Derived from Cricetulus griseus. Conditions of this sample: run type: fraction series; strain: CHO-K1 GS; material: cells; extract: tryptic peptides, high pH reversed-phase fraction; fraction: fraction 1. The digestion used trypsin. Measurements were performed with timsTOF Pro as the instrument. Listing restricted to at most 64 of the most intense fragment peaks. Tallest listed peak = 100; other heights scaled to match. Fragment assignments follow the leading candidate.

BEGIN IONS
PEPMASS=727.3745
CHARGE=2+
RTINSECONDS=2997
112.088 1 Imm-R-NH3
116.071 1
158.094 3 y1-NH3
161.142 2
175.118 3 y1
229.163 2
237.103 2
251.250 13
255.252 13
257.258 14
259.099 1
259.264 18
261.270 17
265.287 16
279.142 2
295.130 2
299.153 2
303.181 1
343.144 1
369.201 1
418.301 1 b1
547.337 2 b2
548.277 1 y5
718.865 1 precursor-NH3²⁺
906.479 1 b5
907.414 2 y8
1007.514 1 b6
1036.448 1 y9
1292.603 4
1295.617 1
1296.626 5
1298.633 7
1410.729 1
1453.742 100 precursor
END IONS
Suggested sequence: [TMTpro]-LETEETQGSR
Confidence: probable
PTMs: a TMTpro tag on the N-terminus
Formula: C53[13C]7H101N15[15N]2O24
Precursor mass error: -2.5 ppm
Matched intensity: 48%
Backbone bonds with an ion: 5 of 9
Observed mass: 1452.734 Da
Order not fixed by the main ion series: T3-E5, Q7-S9